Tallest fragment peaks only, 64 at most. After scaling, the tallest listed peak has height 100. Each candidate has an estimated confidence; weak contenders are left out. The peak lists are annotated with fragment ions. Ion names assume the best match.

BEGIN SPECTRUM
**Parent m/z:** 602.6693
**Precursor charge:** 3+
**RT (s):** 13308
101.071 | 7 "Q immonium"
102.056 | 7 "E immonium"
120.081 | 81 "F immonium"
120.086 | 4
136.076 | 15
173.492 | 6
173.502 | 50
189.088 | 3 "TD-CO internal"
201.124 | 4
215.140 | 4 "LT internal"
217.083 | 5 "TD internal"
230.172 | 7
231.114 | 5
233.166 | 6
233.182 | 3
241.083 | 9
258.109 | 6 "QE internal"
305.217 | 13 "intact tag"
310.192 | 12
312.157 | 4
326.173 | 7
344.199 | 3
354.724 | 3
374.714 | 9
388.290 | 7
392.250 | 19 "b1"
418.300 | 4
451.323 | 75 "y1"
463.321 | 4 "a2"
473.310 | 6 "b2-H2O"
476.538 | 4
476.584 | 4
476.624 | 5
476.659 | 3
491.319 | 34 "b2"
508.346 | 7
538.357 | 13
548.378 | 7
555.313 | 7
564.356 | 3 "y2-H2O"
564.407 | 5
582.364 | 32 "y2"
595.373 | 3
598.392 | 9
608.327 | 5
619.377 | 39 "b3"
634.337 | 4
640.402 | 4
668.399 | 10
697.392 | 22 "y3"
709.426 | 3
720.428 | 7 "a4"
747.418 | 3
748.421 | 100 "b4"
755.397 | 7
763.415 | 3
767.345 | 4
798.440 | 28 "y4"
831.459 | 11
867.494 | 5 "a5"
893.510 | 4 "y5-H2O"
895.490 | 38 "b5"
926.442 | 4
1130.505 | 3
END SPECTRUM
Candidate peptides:
1. (tmtpro)-SVQEFLTDMK(tmtpro)	very strong
Error: -1.6 ppm; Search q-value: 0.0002; Observed mass: 1804.986 Da; Residues the ladder does not order: none

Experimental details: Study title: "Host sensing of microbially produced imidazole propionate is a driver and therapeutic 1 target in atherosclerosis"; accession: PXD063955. Sample organism: Mus musculus. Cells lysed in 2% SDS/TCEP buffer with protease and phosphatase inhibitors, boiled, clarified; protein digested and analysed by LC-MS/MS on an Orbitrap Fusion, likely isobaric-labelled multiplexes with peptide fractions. The digestion used trypsin. Spectra from Orbitrap Fusion, fragmentation method HCD.